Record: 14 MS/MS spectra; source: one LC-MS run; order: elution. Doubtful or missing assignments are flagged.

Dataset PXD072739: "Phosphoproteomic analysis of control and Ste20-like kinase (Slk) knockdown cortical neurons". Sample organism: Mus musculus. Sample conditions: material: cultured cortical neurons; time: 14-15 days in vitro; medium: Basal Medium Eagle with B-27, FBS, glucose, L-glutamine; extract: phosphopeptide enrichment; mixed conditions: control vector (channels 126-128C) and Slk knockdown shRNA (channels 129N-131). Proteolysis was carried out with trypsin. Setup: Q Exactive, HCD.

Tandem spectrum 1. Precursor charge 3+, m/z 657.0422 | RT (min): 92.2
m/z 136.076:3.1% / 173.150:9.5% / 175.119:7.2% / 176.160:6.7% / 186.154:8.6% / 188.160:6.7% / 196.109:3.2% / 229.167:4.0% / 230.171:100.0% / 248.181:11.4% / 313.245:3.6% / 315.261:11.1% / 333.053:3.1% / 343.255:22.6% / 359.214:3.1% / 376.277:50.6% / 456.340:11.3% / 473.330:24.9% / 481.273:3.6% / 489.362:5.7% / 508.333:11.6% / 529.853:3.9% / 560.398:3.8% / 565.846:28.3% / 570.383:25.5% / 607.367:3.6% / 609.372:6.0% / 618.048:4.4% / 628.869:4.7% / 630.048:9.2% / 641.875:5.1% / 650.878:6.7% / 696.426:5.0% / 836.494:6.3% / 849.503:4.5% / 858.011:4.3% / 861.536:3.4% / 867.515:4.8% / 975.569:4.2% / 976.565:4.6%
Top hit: [+229.1629]-LLSK[+229.1629]DDT[+79.9663]SPPK[+229.1629] with an M+1 precursor
Match probability: 0.55
Could also be: [+229.1629]-LLSK[+229.1629]DDTS[+79.9663]PPK[+229.1629] with an M+1 precursor (confidence 0.45)
The site of the modification is ambiguous.
Protein match: Rho GTPase-activating protein 21 (Arhgap21, Q6DFV3); Position in protein: 1102-1112
Peak annotations, assuming the first: 376.277 -> y1, 473.330 -> y2, 570.383 -> y3, 343.255 -> b1, 456.340 -> b2, 508.333 -> b5^2+, 565.846 -> b6^2+, 607.367 -> b7-H3PO4^2+, 650.878 -> b8-H3PO4^2+, 315.261 -> a1, 230.171 -> tag ion

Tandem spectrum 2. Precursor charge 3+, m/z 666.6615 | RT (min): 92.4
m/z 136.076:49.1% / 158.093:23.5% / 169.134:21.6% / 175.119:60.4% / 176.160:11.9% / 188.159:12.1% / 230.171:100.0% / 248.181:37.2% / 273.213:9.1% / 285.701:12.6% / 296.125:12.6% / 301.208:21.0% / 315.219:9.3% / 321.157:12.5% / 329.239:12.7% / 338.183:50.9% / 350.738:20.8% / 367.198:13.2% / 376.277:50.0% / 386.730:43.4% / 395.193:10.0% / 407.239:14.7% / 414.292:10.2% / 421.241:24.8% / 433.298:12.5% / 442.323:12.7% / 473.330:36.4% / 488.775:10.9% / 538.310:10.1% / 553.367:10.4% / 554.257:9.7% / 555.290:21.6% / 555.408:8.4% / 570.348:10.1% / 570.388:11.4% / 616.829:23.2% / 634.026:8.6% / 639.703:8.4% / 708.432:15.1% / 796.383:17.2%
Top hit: [+229.1629]-ALRSDS[+79.9663]YVELSEYR with an M+1 precursor
Match probability: 0.85
Could also be: nothing close
Explained intensity: 56%; Protein match: Nuclear cap-binding protein subunit 2 (Ncbp2, Q9CQ49); Position in protein: 8-21
Peak annotations: 175.119 -> y1, 338.183 -> y2, 554.257 -> y4, 796.383 -> y6, 301.208 -> b1, 414.292 -> b2, 570.388 -> b3, 285.701 -> b3^2+, 386.730 -> b5^2+, 158.093 -> y1-NH3, 321.157 -> y2-NH3, 553.367 -> b3-NH3, 421.241 -> b6-H3PO4^2+, 616.829 -> b9-H3PO4^2+, 273.213 -> a1, 136.076 -> Imm-Y, 230.171 -> tag ion

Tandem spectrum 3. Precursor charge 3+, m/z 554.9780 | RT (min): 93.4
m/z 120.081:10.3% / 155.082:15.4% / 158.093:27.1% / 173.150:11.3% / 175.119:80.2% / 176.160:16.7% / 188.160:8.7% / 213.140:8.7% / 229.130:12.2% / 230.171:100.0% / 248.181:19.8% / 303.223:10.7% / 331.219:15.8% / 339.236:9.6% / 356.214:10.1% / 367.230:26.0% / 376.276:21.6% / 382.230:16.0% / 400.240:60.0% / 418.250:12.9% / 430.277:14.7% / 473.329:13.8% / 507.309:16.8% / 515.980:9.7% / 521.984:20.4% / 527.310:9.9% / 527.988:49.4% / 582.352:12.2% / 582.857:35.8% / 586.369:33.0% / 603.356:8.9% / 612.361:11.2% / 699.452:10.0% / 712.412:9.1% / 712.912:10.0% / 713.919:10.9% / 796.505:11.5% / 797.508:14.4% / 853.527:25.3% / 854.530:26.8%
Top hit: [+229.1629]-TS[+79.9663]PGRGPLGVALAR with an M+2 precursor
Match probability: 0.99
Could also be: nothing close
Explained intensity: 58%; Protein match: Inactive phospholipase C-like protein 2 (Plcl2, Q8K394); Position in protein: 71-84
Peak annotations: 175.119 -> y1, 430.277 -> y4, 586.369 -> y6, 699.452 -> y7, 796.505 -> y8, 853.527 -> y9, 582.352 -> y12^2+, 331.219 -> b1, 158.093 -> y1-NH3, 229.130 -> y2-NH3, 400.240 -> b2-H3PO4, 303.223 -> a1, 230.171 -> tag ion, 582.857 -> y12^2+ isotope, 797.508 -> y8 isotope, 854.530 -> y9 isotope

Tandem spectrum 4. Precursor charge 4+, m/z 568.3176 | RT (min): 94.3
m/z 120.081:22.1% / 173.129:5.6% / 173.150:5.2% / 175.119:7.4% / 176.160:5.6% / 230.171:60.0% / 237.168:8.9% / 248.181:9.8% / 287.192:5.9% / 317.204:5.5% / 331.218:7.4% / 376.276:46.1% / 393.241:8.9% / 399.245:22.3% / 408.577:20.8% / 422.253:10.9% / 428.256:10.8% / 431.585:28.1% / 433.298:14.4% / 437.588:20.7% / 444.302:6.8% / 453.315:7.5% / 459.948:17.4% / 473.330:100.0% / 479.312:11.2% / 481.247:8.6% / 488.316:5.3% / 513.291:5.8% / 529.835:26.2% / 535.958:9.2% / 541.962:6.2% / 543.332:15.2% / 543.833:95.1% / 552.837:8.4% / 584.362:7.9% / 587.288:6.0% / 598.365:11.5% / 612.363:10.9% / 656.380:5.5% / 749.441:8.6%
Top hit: [+229.1629]-TLSK[+229.1629]S[+79.9663]EHSLFQPK[+229.1629] with an M+1 precursor
Match probability: 0.35
Could also be: [+229.1629]-TLSK[+229.1629]SEHS[+79.9663]LFQ[+0.9840]PK[+229.1629] (confidence 0.30); [+229.1629]-TLS[+79.9663]K[+229.1629]SEHSLFQPK[+229.1629] with an M+1 precursor (confidence 0.20)
Protein match: Neuron navigator 1 (Nav1, Q8CH77); Position in protein: 141-153
Peak annotations, assuming the first: 376.276 -> y1, 473.330 -> y2, 237.168 -> y2^2+, 331.218 -> b1, 444.302 -> b2, 584.362 -> y3-NH3, 479.312 -> b5-H3PO4^2+, 543.833 -> b6-H3PO4^2+, 612.363 -> b7-H3PO4^2+, 120.081 -> Imm-F, 230.171 -> tag ion

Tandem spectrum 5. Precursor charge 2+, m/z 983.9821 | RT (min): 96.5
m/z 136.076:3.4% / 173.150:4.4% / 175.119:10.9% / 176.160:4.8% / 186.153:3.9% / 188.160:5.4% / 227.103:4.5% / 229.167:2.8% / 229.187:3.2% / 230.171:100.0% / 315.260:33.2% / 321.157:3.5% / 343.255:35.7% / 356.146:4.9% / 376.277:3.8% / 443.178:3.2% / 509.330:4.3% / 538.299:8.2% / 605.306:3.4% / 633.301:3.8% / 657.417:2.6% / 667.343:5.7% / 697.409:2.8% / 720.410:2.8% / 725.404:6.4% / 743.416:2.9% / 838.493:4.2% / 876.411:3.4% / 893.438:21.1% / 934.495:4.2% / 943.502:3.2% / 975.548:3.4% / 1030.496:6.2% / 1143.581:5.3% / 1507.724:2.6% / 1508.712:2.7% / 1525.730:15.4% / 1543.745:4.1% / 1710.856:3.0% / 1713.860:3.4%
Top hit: [+229.1629]-LPS[+79.9663]SEIHPEESLYR with an M+1 precursor
Match probability: 0.80
Could also be: [+229.1629]-LPSS[+79.9663]EIHPEESLYR with an M+1 precursor (confidence 0.20)
The site of the modification is ambiguous.
Protein match: TBC1 domain family, member 16 (Tbc1d16, A2ABG4); Position in protein: 380-393
Peak annotations, assuming the first: 175.119 -> y1, 538.299 -> y4, 667.343 -> y5, 893.438 -> y7, 1030.496 -> y8, 1143.581 -> y9, 343.255 -> b1, 321.157 -> y2-NH3, 876.411 -> y7-NH3, 1525.730 -> y13-H3PO4, 509.330 -> b3-H3PO4, 725.404 -> b5-H3PO4, 838.493 -> b6-H3PO4, 975.548 -> b7-H3PO4, 315.260 -> a1, 934.495 -> prec-H3PO4^2+, 227.103 -> internal PE, 356.146 -> internal PEE, 443.178 -> internal PEES, 136.076 -> Imm-Y, 230.171 -> tag ion

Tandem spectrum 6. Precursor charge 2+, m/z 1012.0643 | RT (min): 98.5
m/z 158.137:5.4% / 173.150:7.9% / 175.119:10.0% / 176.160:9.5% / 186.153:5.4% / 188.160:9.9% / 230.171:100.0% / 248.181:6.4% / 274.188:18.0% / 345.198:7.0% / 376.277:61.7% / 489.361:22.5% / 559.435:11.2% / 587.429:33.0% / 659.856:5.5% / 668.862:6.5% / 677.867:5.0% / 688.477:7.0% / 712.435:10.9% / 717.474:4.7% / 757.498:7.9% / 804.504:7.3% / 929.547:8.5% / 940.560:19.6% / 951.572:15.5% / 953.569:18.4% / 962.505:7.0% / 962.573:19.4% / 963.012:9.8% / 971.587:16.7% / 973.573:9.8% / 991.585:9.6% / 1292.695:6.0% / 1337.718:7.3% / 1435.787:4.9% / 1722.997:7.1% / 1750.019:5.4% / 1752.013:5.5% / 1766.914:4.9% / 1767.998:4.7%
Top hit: [+229.1629]-K[+229.1629]TS[+79.9663]TDFSEVIK[+229.1629] with an M+1 precursor
Match probability: 0.70
Could also be: [+229.1629]-K[+229.1629]TST[+79.9663]DFSEVIK[+229.1629] with an M+1 precursor (confidence 0.25)
The site of the modification is ambiguous.
Protein match: Ankyrin-2 (Ank2, Q8C8R3); Position in protein: 2094-2104
Peak annotations, assuming the first: 376.277 -> y1, 489.361 -> y2, 717.474 -> y4, 804.504 -> y5, 951.572 -> y6, 587.429 -> b1, 688.477 -> b2, 1337.718 -> y10-H3PO4, 757.498 -> b3-H3PO4, 973.573 -> b5-H3PO4, 668.862 -> b8-H3PO4^2+, 1435.787 -> b9-H3PO4, 559.435 -> a1, 962.573 -> prec-H3PO4^2+, 230.171 -> tag ion

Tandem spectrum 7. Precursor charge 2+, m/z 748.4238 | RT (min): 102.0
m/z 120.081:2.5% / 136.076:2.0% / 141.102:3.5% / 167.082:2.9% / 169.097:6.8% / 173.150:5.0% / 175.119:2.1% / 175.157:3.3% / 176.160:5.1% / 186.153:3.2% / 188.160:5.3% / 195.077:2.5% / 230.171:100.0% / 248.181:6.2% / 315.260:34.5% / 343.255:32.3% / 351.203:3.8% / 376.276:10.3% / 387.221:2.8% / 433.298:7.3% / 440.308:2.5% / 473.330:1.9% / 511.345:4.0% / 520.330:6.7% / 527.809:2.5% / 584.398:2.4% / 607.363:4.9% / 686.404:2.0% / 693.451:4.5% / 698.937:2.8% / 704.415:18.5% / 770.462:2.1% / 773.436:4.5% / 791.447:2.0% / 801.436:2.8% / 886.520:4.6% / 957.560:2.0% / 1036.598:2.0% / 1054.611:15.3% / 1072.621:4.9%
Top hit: [+229.1629]-IPALS[+79.9663]PSSGK[+229.1629] with an M+1 precursor
Match probability: 0.99
Could also be: nothing close
Explained intensity: 82%
Peak annotations: 376.276 -> y1, 433.298 -> y2, 520.330 -> y3, 607.363 -> y4, 704.415 -> y5, 343.255 -> b1, 440.308 -> b2, 511.345 -> b3, 686.404 -> y5-H2O, 773.436 -> y6-H3PO4, 387.221 -> y6-H3PO4^2+, 886.520 -> y7-H3PO4, 957.560 -> y8-H3PO4, 1054.611 -> y9-H3PO4, 527.809 -> y9-H3PO4^2+, 693.451 -> b5-H3PO4, 315.260 -> a1, 698.937 -> prec-H3PO4^2+, 141.102 -> internal PA-CO, 169.097 -> internal PA, 230.171 -> tag ion

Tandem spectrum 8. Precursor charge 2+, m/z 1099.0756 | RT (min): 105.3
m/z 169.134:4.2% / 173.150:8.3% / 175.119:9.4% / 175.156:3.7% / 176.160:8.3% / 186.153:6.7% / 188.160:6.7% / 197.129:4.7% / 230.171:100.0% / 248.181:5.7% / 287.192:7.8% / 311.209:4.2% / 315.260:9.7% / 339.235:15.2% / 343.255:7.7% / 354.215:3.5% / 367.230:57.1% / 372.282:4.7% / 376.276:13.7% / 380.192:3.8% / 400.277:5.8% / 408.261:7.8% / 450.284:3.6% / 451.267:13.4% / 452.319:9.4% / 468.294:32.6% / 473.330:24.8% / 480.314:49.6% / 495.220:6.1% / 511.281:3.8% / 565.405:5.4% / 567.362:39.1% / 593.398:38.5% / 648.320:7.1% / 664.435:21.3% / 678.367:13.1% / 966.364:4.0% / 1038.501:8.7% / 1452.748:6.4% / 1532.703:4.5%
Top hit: [+229.1629]-HLLAPGPQDIY[+79.9663]DVPPVR with an M+1 precursor
Match probability: 0.99
Could also be: nothing close
Explained intensity: 73%; Protein match: Breast cancer anti-estrogen resistance protein 1 (Bcar1, Q61140); Position in protein: 243-259
Peak annotations: 175.119 -> y1, 468.294 -> y4, 567.362 -> y5, 1038.501 -> y8, 1532.703 -> y13, 367.230 -> b1, 480.314 -> b2, 593.398 -> b3, 664.435 -> b4, 354.215 -> y3-NH3, 450.284 -> y4-H2O, 451.267 -> y4-NH3, 339.235 -> a1, 452.319 -> a2, 565.405 -> a3, 169.134 -> internal VP-CO, 197.129 -> internal VP, 380.192 -> internal PGPQ, 495.220 -> internal PGPQD, 230.171 -> tag ion

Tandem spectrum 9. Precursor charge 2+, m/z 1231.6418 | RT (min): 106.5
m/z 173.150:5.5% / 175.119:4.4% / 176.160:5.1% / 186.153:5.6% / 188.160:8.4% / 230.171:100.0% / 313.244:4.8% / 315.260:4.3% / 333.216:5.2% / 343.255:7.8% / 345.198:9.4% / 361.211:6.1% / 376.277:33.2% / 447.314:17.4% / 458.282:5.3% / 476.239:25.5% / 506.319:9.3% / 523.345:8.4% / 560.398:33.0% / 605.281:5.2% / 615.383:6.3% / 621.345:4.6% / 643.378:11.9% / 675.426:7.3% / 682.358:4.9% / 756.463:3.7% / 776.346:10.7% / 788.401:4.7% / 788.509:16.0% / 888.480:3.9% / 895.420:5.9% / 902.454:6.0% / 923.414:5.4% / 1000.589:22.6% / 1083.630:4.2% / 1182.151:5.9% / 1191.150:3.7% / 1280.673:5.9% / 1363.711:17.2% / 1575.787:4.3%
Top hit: [+229.1629]-MDEGNFK[+229.1629]T[+79.9663]PDIDLAK[+229.1629] with an M+1 precursor
Match probability: 0.99
Could also be: nothing close
Explained intensity: 75%; Protein match: Neural cell adhesion molecule 1 (Ncam1, P13595); Position in protein: 1023-1037
Peak annotations: 376.277 -> y1, 447.314 -> y2, 560.398 -> y3, 675.426 -> y4, 788.509 -> y5, 1000.589 -> y7, 361.211 -> b1, 476.239 -> b2, 605.281 -> b3, 776.346 -> b5, 923.414 -> b6, 1280.673 -> b7, 1083.630 -> y8-H3PO4, 1363.711 -> b8-H3PO4, 682.358 -> b8-H3PO4^2+, 1575.787 -> b10-H3PO4, 788.401 -> b10-H3PO4^2+, 902.454 -> b12-H3PO4^2+, 333.216 -> a1, 895.420 -> a6, 1182.151 -> prec-H3PO4^2+, 230.171 -> tag ion

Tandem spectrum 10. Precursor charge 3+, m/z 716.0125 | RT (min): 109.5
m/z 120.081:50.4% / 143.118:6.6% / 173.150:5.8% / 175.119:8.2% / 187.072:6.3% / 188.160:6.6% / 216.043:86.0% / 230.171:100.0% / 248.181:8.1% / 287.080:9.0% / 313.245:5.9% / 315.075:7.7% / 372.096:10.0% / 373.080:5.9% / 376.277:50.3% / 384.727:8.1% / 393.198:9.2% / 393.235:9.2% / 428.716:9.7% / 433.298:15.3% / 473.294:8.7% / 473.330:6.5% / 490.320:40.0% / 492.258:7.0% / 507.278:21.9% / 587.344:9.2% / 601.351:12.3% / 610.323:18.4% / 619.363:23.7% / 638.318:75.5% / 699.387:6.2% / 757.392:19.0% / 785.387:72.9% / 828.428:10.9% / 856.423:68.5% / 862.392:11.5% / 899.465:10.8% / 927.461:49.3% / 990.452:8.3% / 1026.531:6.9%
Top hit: [+229.1629]-YGGMFAAVEGAY[+79.9663]ENK[+229.1629] with an M+1 precursor
Match probability: 0.99
Could also be: nothing close
Explained intensity: 88%; Protein match: Dihydropyrimidinase-related protein 1 (Crmp1, Q6P1J1); Position in protein: 32-46
Peak annotations: 376.277 -> y1, 490.320 -> y2, 619.363 -> y3, 862.392 -> y4, 990.452 -> y6, 393.235 -> b1, 507.278 -> b3, 638.318 -> b4, 785.387 -> b5, 856.423 -> b6, 927.461 -> b7, 1026.531 -> b8, 473.294 -> y2-NH3, 601.351 -> y3-H2O, 610.323 -> a4, 757.392 -> a5, 828.428 -> a6, 899.465 -> a7, 187.072 -> internal EG, 287.080 -> internal AY[+79.9663]-CO, 315.075 -> internal AY[+79.9663], 372.096 -> internal GAY[+79.9663], 373.080 -> internal Y[+79.9663]E, 120.081 -> Imm-F, 216.043 -> Imm-Y(ph), 230.171 -> tag ion

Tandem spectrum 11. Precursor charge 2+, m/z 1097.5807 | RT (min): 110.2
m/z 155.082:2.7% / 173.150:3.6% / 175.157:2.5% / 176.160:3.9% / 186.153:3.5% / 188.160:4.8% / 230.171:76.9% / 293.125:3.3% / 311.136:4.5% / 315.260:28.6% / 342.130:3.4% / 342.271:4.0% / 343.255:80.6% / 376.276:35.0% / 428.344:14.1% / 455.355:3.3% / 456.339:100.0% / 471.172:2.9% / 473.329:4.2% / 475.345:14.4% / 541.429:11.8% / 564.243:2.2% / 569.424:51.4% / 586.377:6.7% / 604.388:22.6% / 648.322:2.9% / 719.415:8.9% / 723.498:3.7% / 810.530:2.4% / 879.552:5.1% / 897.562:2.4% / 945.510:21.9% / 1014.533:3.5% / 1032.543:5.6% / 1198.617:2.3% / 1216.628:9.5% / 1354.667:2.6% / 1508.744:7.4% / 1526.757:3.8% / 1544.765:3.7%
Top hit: [+229.1629]-LLLPGSS[+79.9663]PSSPEDEVK[+229.1629] with an M+1 precursor
Match probability: 0.85
Could also be: [+229.1629]-LLLPGSSPS[+79.9663]SPEDEVK[+229.1629] with an M+1 precursor (confidence 0.10)
The site of the modification is ambiguous.
Explained intensity: 90%; Protein match: Protein furry homolog (Fry, E9Q8I9); Position in protein: 1374-1389
Peak annotations, assuming the first: 376.276 -> y1, 475.345 -> y2, 604.388 -> y3, 719.415 -> y4, 945.510 -> y6, 1032.543 -> y7, 1216.628 -> y9, 343.255 -> b1, 456.339 -> b2, 569.424 -> b3, 723.498 -> b5, 810.530 -> b6, 586.377 -> y3-H2O, 1014.533 -> y7-H2O, 1198.617 -> y9-H2O, 1526.757 -> y13-H3PO4, 879.552 -> b7-H3PO4, 315.260 -> a1, 428.344 -> a2, 541.429 -> a3, 155.082 -> internal PG, 342.130 -> internal PED, 471.172 -> internal PEDE, 230.171 -> tag ion

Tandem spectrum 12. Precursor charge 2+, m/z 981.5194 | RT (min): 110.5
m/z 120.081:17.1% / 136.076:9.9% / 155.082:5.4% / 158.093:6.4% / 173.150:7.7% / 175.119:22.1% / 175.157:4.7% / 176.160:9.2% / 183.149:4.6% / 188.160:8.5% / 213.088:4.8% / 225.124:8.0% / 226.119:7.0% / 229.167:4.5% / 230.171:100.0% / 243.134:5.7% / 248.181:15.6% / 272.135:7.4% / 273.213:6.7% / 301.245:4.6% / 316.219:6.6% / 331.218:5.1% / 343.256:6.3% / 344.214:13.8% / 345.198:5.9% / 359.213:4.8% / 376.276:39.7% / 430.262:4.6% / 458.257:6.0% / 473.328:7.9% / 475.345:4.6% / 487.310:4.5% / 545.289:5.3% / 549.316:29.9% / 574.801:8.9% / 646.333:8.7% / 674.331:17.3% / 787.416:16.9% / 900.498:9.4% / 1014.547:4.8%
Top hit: [+229.1629]-NNSELLNNLGN[+0.9840]FINR
Match probability: 0.60
Could also be: [+229.1629]-NNSELLNN[+0.9840]LGNFINR (confidence 0.20); [+229.1629]-NNSELLNNLGNFINR with an M+1 precursor (confidence 0.10)
Protein match: Methionine--tRNA ligase, cytoplasmic (Mars1, Q68FL6); Position in protein: 644-658
Peak annotations, assuming the first: 175.119 -> y1, 549.316 -> y4, 344.214 -> b1, 458.257 -> b2, 545.289 -> b3, 674.331 -> b4, 787.416 -> b5, 900.498 -> b6, 1014.547 -> b7, 158.093 -> y1-NH3, 272.135 -> y2-NH3, 316.219 -> a1, 430.262 -> a2, 646.333 -> a4, 120.081 -> Imm-F, 230.171 -> tag ion

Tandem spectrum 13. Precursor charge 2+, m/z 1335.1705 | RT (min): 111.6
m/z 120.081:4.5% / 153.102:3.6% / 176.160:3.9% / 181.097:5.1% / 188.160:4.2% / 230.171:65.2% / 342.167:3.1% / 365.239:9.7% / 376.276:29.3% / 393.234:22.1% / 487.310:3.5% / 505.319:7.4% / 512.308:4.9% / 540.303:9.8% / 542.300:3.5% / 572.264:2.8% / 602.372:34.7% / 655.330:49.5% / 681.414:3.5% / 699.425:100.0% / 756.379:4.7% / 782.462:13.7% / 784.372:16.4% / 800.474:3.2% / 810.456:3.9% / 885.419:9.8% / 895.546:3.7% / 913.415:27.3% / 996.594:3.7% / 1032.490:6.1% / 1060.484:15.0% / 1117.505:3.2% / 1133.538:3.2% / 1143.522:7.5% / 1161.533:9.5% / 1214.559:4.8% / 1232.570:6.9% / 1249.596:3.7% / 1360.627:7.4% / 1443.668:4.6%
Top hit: [+229.1629]-YFDEEFTAQTITIT[+79.9663]PPEK[+229.1629] with an M+1 precursor
Match probability: 0.80
Could also be: [+229.1629]-YFDEEFTAQTIT[+79.9663]ITPPEK[+229.1629] with an M+1 precursor (confidence 0.15); [+229.1629]-YFDEEFTAQT[+79.9663]ITITPPEK[+229.1629] with an M+1 precursor (confidence 0.05)
The site of the modification is ambiguous.
Protein match: RAC-gamma serine/threonine-protein kinase (Akt3, Q9WUA6); Position in protein: 434-451
Peak annotations, assuming the first: 376.276 -> y1, 505.319 -> y2, 602.372 -> y3, 699.425 -> y4, 393.234 -> b1, 540.303 -> b2, 655.330 -> b3, 784.372 -> b4, 913.415 -> b5, 1060.484 -> b6, 1161.533 -> b7, 1232.570 -> b8, 1360.627 -> b9, 487.310 -> y2-H2O, 681.414 -> y4-H2O, 782.462 -> y5-H3PO4, 895.546 -> y6-H3PO4, 996.594 -> y7-H3PO4, 1143.522 -> b7-H2O, 1214.559 -> b8-H2O, 1443.668 -> b10-H2O, 365.239 -> a1, 512.308 -> a2, 756.379 -> a4, 885.419 -> a5, 1032.490 -> a6, 1133.538 -> a7, 120.081 -> Imm-F, 230.171 -> tag ion

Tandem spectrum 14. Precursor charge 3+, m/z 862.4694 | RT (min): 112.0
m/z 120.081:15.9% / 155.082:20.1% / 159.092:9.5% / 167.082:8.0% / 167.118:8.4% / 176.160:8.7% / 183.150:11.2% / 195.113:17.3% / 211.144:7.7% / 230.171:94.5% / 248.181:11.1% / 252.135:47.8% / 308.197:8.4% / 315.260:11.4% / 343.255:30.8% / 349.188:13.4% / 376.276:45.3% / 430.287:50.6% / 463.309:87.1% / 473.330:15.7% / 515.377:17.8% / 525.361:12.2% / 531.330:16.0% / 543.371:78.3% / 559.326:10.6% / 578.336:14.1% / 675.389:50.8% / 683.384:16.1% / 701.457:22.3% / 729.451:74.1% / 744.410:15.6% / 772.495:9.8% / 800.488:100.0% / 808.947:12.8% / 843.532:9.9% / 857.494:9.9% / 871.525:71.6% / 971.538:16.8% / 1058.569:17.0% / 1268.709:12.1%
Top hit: [+229.1629]-LSLWAAPPGPPLSGGLS[+79.9663]PDSK[+229.1629]
Match probability: 0.99
Could also be: nothing close
Explained intensity: 93%; Protein match: Arf-GAP with GTPase, ANK repeat and PH domain-containing protein 2 (Agap2, Q3UHD9); Position in protein: 112-132
Peak annotations: 376.276 -> y1, 463.309 -> y2, 578.336 -> y3, 675.389 -> y4, 343.255 -> b1, 430.287 -> b2, 543.371 -> b3, 729.451 -> b4, 800.488 -> b5, 871.525 -> b6, 744.410 -> y5-H3PO4, 857.494 -> y6-H3PO4, 971.538 -> y8-H3PO4, 1058.569 -> y9-H3PO4, 1268.709 -> y11-H3PO4, 683.384 -> y12-H3PO4^2+, 808.947 -> y15-H3PO4^2+, 525.361 -> b3-H2O, 315.260 -> a1, 515.377 -> a3, 701.457 -> a4, 772.495 -> a5, 843.532 -> a6, 155.082 -> internal PG, 167.118 -> internal PP-CO, 183.150 -> internal PL-CO, 195.113 -> internal PP, 211.144 -> internal PL, 252.135 -> internal PPG, 308.197 -> internal PPL, 349.188 -> internal PPGP, 559.326 -> internal PPGPPL, 159.092 -> Imm-W, 230.171 -> tag ion